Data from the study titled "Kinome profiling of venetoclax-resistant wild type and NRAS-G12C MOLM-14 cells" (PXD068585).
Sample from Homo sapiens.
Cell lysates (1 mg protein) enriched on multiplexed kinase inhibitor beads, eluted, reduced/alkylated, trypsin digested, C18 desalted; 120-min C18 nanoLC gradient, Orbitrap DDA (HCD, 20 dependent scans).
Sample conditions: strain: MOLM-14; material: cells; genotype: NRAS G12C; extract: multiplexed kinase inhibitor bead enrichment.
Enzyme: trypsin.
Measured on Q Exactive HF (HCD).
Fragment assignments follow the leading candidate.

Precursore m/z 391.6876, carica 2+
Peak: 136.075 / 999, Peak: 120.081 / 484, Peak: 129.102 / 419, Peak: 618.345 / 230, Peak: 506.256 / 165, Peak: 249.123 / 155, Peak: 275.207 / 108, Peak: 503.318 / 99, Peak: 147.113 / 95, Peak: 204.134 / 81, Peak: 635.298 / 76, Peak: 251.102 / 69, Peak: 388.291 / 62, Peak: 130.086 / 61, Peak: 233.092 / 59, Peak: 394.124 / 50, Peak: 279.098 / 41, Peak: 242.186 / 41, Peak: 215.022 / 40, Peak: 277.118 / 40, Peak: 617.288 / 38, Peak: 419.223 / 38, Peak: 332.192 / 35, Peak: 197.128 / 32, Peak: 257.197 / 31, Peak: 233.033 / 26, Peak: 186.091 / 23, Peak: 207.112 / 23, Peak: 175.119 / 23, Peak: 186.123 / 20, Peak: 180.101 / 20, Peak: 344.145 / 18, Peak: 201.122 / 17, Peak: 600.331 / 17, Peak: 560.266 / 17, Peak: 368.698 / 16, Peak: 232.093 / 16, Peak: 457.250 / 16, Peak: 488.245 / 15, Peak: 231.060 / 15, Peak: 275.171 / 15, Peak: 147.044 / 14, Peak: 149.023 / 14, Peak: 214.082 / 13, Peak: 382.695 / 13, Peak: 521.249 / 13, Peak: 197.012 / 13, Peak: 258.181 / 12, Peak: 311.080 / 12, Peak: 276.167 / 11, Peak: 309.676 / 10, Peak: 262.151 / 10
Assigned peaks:
mz,ion
147.113,y1
204.134,y2
275.171,y3
332.192,y4
419.223,y5
506.256,y6
635.298,y7
277.118,b2
129.102,y1-H2O
130.086,y1-NH3
186.123,y2-H2O
488.245,y6-H2O
617.288,y7-H2O
249.123,a2
214.082,internal-SSG-H2O
232.093,internal-SSG
120.081,Imm-F
Candidate: FESSGAGK [99%]
Molecular formula: C33H51N9O13 | Error: +0.0 ppm | Explained intensity: 44% | Backbone bonds with an ion: 7 of 7 | Peptide ends: one end was not made by the enzyme | Residues the ladder does not order: none